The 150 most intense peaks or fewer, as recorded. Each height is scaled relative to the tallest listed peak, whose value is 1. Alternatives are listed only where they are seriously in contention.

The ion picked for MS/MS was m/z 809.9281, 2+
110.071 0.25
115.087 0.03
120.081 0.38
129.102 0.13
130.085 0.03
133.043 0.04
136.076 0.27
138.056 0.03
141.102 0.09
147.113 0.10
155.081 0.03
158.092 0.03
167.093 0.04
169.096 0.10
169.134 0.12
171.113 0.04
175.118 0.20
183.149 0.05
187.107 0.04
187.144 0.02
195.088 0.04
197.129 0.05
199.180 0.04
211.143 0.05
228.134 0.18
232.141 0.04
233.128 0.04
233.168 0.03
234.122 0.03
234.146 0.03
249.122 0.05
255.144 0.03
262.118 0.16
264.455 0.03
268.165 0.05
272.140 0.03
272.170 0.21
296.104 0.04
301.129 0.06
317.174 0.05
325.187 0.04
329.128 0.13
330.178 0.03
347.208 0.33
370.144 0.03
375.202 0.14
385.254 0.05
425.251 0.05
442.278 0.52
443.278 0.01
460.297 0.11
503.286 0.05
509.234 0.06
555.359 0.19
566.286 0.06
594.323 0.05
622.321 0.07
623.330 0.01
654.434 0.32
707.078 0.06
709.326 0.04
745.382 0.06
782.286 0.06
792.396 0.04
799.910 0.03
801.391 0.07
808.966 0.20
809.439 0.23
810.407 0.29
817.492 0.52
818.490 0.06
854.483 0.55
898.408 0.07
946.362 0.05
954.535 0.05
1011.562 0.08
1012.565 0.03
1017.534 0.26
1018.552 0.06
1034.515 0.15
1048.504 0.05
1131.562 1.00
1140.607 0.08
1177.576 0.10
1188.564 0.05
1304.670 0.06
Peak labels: y1 147.11 | y2 234.15 | y9 1034.52 | y10 1131.56 | y10^2+ 566.29 | b2 171.11 | b3 228.13 | b4 375.20 | y1-18 129.10 | y1-17 130.09 | a4 347.21 | int(GGF) 262.12 | int(PPDAQ) 509.23 | int(PPDAQI) 622.32 | imm F 120.08
Best match: LGGFLPPDAQIFESK
ID confidence: confident
Elemental formula: C76H115N17O22
Bond coverage: 7 of 14
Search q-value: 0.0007
Protein match: Basement membrane-specific heparan sulfate proteoglycan core protein isoform X32 (LOC409722, A0A7M7MMJ1)
Organism: Apis mellifera
Observed mass: 1617.842 Da
Order taken from the database: L1-G2, P7-E13

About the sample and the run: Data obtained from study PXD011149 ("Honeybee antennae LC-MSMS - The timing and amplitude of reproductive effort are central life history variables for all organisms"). Taxonomy: Apis mellifera. The protease here was trypsin. What were the spectra measured on? Q Exactive.